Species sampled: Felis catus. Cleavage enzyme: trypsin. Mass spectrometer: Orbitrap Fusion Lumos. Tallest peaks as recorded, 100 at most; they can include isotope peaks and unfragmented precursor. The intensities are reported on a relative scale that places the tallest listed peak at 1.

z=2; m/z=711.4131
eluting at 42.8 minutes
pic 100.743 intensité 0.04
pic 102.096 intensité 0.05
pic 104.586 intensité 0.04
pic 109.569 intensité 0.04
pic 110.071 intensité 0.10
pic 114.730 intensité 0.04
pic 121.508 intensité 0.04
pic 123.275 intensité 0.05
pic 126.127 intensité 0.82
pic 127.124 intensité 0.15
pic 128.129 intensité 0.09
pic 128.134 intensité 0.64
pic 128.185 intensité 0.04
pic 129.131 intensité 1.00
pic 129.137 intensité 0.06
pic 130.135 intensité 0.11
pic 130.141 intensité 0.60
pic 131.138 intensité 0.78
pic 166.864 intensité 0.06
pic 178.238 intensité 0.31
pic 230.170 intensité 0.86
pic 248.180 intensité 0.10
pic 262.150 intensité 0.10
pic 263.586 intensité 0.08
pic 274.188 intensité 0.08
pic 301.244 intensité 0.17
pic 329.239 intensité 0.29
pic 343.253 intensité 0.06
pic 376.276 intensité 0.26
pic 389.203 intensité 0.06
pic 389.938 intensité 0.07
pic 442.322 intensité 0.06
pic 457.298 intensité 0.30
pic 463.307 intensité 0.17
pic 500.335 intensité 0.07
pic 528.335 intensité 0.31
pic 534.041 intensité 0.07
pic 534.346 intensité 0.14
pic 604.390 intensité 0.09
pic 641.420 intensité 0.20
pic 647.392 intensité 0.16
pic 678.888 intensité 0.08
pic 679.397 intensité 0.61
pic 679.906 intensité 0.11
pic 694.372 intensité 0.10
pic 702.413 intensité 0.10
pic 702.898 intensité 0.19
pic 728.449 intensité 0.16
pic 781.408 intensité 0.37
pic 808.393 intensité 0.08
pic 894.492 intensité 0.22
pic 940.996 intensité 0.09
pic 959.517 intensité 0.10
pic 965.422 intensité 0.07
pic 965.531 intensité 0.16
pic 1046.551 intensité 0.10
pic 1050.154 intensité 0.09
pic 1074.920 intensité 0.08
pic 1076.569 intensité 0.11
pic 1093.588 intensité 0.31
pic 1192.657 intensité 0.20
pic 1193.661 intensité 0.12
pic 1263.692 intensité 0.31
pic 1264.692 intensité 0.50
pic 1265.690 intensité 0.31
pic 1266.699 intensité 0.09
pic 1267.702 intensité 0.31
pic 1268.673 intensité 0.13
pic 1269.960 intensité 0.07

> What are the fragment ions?
reporter at 126.127; reporter at 127.124; reporter at 128.129; reporter at 128.134; reporter at 129.131; reporter at 129.137; reporter at 130.135; reporter at 130.141; reporter at 131.138; tag ion at 230.170; a(1)+ at 301.244; b(1)+ at 329.239; y(1)+ at 376.276; b(2)+ at 457.298; y(2)+ at 463.307; a(3)+ at 500.335; b(3)+ at 528.335; y(3)+ at 534.346; b(4)+ at 641.420; y(4)+ at 694.372; p-H2O++ at 702.413; p-NH3++ at 702.898; b(5)+ at 728.449; y(5)+ at 781.408; y(6)+ at 894.492; b(7)+ at 959.517; y(7)+ at 965.531; b(8)+ at 1046.551; y(8)-NH3+ at 1076.569; y(8)+ at 1093.588

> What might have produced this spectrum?
(tmt)-VQALSC(cam)ASK(tmt)
Reliability: 0.99
Alternatives: -

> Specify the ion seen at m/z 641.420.
The signal at m/z 641.420 is annotated b(4)+: the first 4 residues (VQAL), charge 1+.

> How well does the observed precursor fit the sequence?
We calculate m/z 711.4130, so the error is +0.2 ppm.

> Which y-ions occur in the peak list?
y1, y2, y3, y4, y5, y6, y7 and y8.

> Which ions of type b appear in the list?
b1, b2, b3, b4, b5, b7 and b8.